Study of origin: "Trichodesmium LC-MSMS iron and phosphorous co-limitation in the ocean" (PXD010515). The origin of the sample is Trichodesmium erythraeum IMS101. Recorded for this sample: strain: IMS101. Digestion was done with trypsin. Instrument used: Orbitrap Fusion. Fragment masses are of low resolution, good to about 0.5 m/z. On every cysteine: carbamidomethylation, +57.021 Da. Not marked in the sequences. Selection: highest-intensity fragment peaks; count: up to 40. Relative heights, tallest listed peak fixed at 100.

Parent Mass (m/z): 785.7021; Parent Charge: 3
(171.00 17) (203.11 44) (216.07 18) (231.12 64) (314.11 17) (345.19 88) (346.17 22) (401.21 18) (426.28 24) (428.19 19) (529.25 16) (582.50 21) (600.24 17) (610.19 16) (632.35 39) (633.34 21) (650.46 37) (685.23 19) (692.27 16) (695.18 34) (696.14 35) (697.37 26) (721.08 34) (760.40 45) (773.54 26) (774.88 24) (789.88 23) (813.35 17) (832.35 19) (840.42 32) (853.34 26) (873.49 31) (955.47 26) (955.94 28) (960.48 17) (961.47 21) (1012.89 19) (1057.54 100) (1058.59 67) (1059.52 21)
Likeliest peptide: TETNPTSDTSNQPSIQSSLPTK, carrying a sodium ion in place of a proton (+21.982 Da) at an undetermined site
Chance of being right: 0.90
Protein match: Uncharacterized protein (Tery_2613, Q111L6)
Protein positions: 2-23
Measured neutral mass: 2354.084 Da
Fragment ions:
- 1057.54: y10
- 345.19: y3
- 1058.59: y10 13C
- 231.12: b2
- 760.40: y7
- 203.11: a2
- 632.35: y6
- 650.46: y12++
- 873.49: y8
- 955.94: y18++
- 853.34: b16-H2O++
- 633.34: y6 13C
- 1012.89: y19++
- 428.19: b4-H2O
- 960.48: y9
- 813.35: y15++
- 314.11: b3-H2O
- 529.25: y10++